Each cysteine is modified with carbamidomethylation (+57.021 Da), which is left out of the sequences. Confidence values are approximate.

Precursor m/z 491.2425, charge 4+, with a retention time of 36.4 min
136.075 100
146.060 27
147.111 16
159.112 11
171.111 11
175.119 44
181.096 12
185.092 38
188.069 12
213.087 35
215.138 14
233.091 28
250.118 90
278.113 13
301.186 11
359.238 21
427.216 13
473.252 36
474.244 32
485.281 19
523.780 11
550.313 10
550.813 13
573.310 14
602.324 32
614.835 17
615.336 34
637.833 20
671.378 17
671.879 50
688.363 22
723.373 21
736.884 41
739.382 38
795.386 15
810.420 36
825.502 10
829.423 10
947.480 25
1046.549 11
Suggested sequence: NYPDPTEVVHAHGADALR
Match probability: 99%
Modifications: none
Precursor error: +0.9 ppm
Cleavages seen: 12 of 17
From protein: isoleucine--tRNA ligase (TGGT1_207640, S7UJP0)
Location: 773-790
Observed mass: 1960.941 Da
Annotation:
136.075 100 immonium Y
146.060 27 ?
147.111 16 ?
159.112 11 ?
171.111 11 ?
175.119 44 y(1)
181.096 12 ?
185.092 38 PD-CO internal
188.069 12 ?
213.087 35 PD internal
215.138 14 ?
233.091 28 ?
250.118 90 a(2)
278.113 13 b(2)
301.186 11 ?
359.238 21 y(3)
427.216 13 PTEV internal
473.252 36 ?
474.244 32 y(9) 2+
485.281 19 ?
523.780 11 y(10) 2+
550.313 10 ?
550.813 13 ?
573.310 14 y(11) 2+
602.324 32 y(6)
614.835 17 ?
615.336 34 ?
637.833 20 y(12) 2+
671.378 17 ?
671.879 50 ?
688.363 22 y(13) 2+
723.373 21 ?
736.884 41 y(14) 2+
739.382 38 y(7)
795.386 15 ?
810.420 36 y(8)
825.502 10 ?
829.423 10 ?
947.480 25 y(9)
1046.549 11 y(10)

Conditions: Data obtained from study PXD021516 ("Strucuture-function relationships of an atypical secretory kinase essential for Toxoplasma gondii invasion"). The sample derives from Toxoplasma gondii GT1. The proteins underwent trypsin digestion. MS instrument: Q Exactive Plus.